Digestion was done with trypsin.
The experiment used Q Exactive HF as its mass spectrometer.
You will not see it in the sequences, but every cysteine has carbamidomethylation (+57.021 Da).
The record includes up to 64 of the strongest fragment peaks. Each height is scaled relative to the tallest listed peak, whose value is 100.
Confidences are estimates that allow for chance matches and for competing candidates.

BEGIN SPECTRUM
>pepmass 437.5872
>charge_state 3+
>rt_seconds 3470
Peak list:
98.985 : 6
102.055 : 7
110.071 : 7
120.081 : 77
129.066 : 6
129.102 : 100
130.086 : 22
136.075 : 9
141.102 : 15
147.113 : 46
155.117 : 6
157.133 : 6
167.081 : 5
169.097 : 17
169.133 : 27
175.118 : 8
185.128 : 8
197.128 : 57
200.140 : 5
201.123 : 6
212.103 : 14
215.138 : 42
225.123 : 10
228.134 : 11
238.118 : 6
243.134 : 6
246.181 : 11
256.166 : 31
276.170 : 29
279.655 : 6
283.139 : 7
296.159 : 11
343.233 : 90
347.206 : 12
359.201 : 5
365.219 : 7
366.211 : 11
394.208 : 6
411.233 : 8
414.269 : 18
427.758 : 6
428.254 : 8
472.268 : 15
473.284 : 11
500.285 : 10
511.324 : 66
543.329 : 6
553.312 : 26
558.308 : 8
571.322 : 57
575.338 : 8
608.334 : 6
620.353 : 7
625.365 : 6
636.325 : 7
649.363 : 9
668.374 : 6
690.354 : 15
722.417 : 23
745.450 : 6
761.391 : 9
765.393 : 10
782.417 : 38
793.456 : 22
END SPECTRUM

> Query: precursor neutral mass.
1309.740 Da, which is the difference m/z − 1.00728 multiplied by 3.

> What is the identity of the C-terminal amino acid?
Lysine, i.e. K.

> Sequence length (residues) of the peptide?
A total of 12 residues.

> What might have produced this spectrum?
ELFKAPNPAPVK
How sure: confident

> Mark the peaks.
147.113 [y(1)], 246.181 [y(2)], 343.233 [y(3)], 414.269 [y(4)], 511.324 [y(5)], 256.166 [y(5)^2], 625.365 [y(6)], 722.417 [y(7)], 793.456 [y(8)], 243.134 [b(2)], 129.102 [y(1)-18], 130.086 [y(1)-17], 608.334 [y(6)-17], 225.123 [b(2)-18], 500.285 [b(4)-18], 571.322 [b(5)-18], 668.374 [b(6)-18], 782.417 [b(7)-18], 102.055 [a(1)], 215.138 [a(2)], 141.102 [int. AP-28], 169.097 [int. AP], 169.133 [int. PV-28], 197.128 [int. PV], 200.140 [int. KA], 212.103 [int. PN], 276.170 [int. FK], 283.139 [int. APN], 347.206 [int. FKA], 365.219 [int. PAPV], 411.233 [int. KAPN], 120.081 [immonium F]

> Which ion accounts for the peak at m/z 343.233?
m/z 343.233 = y(3); the last 3 residues (PVK), charge 1+.

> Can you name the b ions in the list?
b2.

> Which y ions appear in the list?
y1, y2, y3, y4, y5, y6, y7 and y8.

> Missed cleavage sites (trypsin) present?
1 missed: after K4.